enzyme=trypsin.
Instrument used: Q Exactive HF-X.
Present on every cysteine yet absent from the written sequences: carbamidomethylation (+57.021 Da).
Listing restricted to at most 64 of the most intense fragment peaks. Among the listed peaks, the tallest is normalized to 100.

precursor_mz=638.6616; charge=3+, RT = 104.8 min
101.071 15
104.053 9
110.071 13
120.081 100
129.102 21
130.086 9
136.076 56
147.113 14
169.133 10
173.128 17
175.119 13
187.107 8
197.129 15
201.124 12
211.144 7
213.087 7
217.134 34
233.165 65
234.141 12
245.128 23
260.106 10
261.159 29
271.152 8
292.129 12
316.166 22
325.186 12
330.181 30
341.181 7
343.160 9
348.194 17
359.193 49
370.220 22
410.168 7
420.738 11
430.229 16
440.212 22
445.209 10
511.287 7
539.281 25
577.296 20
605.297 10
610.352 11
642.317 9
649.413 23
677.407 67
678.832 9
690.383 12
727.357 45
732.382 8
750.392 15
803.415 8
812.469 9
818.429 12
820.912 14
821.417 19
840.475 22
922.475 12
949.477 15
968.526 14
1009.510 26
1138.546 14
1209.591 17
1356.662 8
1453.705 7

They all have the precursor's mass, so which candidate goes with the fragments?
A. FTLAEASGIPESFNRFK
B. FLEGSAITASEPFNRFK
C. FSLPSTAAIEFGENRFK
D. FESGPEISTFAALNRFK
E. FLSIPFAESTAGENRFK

FLSIPFAESTAGENRFK (E). Matched b and y ions per candidate: 1 for A, 3 for B, 3 for C, 2 for D and 14 for E.

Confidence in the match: 99%
Interpreted peaks:
m/z 120.081: immonium F
m/z 233.165: a2+
m/z 727.357: y13++
m/z 217.134: y3-NH3++
m/z 330.181: b3-H2O+
m/z 261.159: b2+
m/z 1009.510: y9+
m/z 245.128: internal-PF
m/z 316.166: internal-PFA
m/z 129.102: y1-H2O+
m/z 821.417: y7+
m/z 348.194: b3+
m/z 173.128: internal-LS-CO
m/z 1209.591: y11+
m/z 750.392: y6+
m/z 147.113: y1+
m/z 1138.546: y10+
m/z 201.124: internal-LS
m/z 922.475: y8+
m/z 445.209: internal-PFAE
m/z 605.297: y11++
m/z 678.832: y12++
m/z 130.086: y1-NH3+
m/z 1356.662: y12+
m/z 803.415: y7-H2O+
m/z 271.152: internal-NR
m/z 732.382: y6-H2O+
m/z 211.144: internal-IP
m/z 1453.705: y13+